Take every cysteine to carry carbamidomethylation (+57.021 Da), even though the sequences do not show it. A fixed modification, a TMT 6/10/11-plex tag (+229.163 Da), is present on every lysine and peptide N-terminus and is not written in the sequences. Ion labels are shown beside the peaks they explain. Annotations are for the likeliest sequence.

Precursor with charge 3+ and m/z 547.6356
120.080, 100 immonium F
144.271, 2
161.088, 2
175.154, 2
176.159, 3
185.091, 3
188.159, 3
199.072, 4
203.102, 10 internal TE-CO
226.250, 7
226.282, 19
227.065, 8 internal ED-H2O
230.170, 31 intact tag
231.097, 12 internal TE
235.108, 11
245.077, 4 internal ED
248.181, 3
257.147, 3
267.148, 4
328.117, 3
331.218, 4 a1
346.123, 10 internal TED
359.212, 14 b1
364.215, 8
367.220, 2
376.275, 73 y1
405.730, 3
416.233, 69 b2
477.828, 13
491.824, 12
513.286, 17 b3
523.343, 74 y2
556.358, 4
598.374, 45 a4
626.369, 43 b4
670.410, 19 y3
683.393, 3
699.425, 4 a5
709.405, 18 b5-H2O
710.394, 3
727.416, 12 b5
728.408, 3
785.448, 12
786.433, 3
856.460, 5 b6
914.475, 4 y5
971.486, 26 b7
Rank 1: EGPITEDFFK
Confidence in the match: secure, 99%
Precursor error: -0.8 ppm | Explained intensity: 81% | Cleavages seen: 9 of 9 | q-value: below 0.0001 | Species: Homo sapiens | Order not shown by the fragments: none

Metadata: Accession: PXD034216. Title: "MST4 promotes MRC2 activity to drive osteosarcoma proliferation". Organism of origin: Homo sapiens. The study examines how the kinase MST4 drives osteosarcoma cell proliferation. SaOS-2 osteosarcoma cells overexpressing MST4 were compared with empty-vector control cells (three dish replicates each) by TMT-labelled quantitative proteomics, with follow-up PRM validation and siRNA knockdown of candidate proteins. Recorded for this sample: strain: SaOS-2; material: osteosarcoma cells; tmt mix: MST4 overexpression and empty vector control, three replicates each. Proteolysis was carried out with trypsin. Setup: Orbitrap Fusion, HCD.